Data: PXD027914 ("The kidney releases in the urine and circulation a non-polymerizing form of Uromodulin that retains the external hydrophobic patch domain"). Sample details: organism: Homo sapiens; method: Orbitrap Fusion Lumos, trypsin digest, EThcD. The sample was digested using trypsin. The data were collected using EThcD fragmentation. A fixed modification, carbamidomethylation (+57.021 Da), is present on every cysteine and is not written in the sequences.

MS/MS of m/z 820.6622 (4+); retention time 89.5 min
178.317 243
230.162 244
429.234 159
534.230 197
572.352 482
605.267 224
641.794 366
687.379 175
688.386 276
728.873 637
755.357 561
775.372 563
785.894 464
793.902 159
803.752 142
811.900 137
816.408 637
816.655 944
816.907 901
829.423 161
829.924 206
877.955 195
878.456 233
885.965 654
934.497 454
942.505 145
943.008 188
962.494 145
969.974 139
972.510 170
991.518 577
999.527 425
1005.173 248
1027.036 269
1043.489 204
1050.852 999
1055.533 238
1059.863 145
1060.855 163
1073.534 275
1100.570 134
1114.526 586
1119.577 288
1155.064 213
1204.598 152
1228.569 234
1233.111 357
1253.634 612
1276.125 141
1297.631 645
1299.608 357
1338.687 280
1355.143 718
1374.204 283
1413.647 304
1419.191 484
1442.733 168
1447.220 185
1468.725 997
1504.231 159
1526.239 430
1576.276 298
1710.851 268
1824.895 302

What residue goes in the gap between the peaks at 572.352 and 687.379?
Difference 115.027, in line with aspartate (D) (residue mass 115.027).

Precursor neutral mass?
3278.620 Da, calculated as (m/z − 1.00728) × 4.

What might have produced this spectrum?
- SYEHALGNPGANANIIANNEIQVGEDKVDVK: 0.99

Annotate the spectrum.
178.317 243 none
230.162 244 z2
429.234 159 none
534.230 197 c4
572.352 482 z5
605.267 224 c5
641.794 366 b13²⁺
687.379 175 z6
688.386 276 z6+H
728.873 637 z13²⁺
755.357 561 b15²⁺
775.372 563 c7
785.894 464 z14²⁺
793.902 159 y14²⁺
803.752 142 none
811.900 137 b16²⁺
816.408 637 none
816.655 944 none
816.907 901 none
829.423 161 y15²⁺
829.924 206 y15²⁺ isotope
877.955 195 z16²⁺
878.456 233 z16²⁺ isotope
885.965 654 y16²⁺
934.497 454 z17²⁺
942.505 145 y17²⁺
943.008 188 y17²⁺ isotope
962.494 145 none
969.974 139 c19²⁺
972.510 170 z9
991.518 577 z18²⁺
999.527 425 y18²⁺
1005.173 248 z29³⁺
1027.036 269 z19²⁺
1043.489 204 c10
1050.852 999 c30³⁺
1055.533 238 none
1059.863 145 none
1060.855 163 none
1073.534 275 none
1100.570 134 z10
1114.526 586 c11
1119.577 288 z21²⁺
1155.064 213 c22²⁺
1204.598 152 c23²⁺
1228.569 234 c12
1233.111 357 c24²⁺
1253.634 612 z24²⁺
1276.125 141 none
1297.631 645 c25²⁺
1299.608 357 c13
1338.687 280 z26²⁺
1355.143 718 c26²⁺
1374.204 283 z27²⁺
1413.647 304 c14
1419.191 484 c27²⁺
1442.733 168 z28²⁺
1447.220 185 none
1468.725 997 c28²⁺
1504.231 159 none
1526.239 430 c29²⁺
1576.276 298 none
1710.851 268 c17
1824.895 302 c18

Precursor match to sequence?
The deviation from the calculated m/z of 820.6615 is +0.9 ppm.

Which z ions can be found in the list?
z2, z5, z6, z9, z10, z13, z14, z16, z17, z18, z19, z21, z24, z26, z27, z28 and z29.

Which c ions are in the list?
c4, c5, c7, c10, c11, c12, c13, c14, c17, c18, c19, c22, c23, c24, c25, c26, c27, c28, c29 and c30.

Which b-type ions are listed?
b13, b15 and b16.